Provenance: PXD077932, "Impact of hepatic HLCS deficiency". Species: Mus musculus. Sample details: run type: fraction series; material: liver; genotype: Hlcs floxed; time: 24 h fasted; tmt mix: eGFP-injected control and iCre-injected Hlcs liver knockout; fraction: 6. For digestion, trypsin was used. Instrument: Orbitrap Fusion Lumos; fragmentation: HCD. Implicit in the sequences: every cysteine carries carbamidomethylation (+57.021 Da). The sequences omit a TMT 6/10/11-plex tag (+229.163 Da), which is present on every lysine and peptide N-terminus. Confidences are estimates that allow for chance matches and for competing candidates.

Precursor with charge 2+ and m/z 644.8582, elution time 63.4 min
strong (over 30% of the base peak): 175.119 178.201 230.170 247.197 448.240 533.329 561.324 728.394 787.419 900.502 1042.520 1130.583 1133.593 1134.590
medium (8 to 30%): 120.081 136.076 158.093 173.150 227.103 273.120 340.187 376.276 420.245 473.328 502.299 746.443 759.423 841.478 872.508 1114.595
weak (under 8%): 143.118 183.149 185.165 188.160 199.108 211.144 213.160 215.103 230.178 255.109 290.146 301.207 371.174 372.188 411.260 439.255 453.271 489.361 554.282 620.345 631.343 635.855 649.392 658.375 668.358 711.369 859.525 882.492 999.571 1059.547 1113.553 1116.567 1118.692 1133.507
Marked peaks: 175.119 = y1+ | 290.146 = y2+ | 502.299 = y4+ | 631.343 = y5+ | 728.394 = y6+ | 841.478 = y7+ | 448.240 = b1+ | 561.324 = b2+ | 658.375 = b3+ | 787.419 = b4+ | 900.502 = b5+ | 999.571 = b6+ | 1114.595 = b7+ | 158.093 = y1-NH3+ | 273.120 = y2-NH3+ | 372.188 = y3-NH3+ | 711.369 = y6-NH3+ | 882.492 = b5-H2O+ | 420.245 = a1+ | 533.329 = a2+ | 759.423 = a4+ | 872.508 = a5+ | 635.855 = parent-H2O++ | 183.149 = LP-CO internal | 185.165 = LV-CO internal | 199.108 = PE-CO internal | 211.144 = LP internal | 213.160 = LV internal | 215.103 = VD internal | 227.103 = PE internal | 340.187 = LPE internal | 439.255 = PELV internal | 453.271 = LPEL internal | 554.282 = PELVD internal | 230.170 = intact tag
Sequence: W[+31.9898]LPELVDR
Confidence in the match: strong, 90%
PTMs: dioxidation on W1
Mass error: -0.6 ppm
Bonds covered: 7 of 7
Protein's organism: Mus musculus
Residues the ladder does not order: none